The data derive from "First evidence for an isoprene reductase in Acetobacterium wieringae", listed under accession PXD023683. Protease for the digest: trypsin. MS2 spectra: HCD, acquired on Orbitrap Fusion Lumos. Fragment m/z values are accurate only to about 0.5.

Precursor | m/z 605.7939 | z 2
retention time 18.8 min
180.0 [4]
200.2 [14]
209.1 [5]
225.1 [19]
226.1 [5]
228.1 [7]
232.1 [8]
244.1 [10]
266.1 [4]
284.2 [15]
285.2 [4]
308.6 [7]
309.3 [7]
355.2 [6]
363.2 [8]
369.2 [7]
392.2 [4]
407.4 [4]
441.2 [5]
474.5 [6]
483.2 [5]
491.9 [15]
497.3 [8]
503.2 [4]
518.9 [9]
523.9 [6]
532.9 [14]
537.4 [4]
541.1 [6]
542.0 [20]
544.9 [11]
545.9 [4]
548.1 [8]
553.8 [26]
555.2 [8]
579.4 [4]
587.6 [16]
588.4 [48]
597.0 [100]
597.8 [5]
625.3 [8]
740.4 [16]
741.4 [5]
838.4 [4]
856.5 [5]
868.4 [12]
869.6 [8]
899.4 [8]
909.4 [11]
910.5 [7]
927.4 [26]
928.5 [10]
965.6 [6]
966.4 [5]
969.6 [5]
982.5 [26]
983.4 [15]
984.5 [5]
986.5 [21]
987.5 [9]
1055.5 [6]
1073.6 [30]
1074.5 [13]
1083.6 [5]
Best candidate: HSSENTSIAHK
Estimated probability: 0.99
Modifications: none
Elemental formula: C49H79N17O19
Calculated mass: 1209.5738 Da
Mass error: -0.5 ppm
Matched intensity: 42%
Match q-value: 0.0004
Measured neutral mass: 1209.573 Da
Residues the ladder does not order: S3-E4, T6-I8
Fragment ions: 225.1 b2+; 266.1 y2-H2O+; 284.2 y2+ or a3+; 355.2 y3+; 441.2 b4+; 532.9 b10++; 555.2 b5+; 597.0 precursor-H2O++; 838.4 b8-H2O+; 856.5 b8+; 909.4 b9-H2O+; 927.4 b9+; 928.5 b9+ isotope; 969.6 y9-NH3+; 986.5 y9+; 987.5 y9+ isotope; 1055.5 y10-H2O+; 1073.6 y10+; 1074.5 y10+ isotope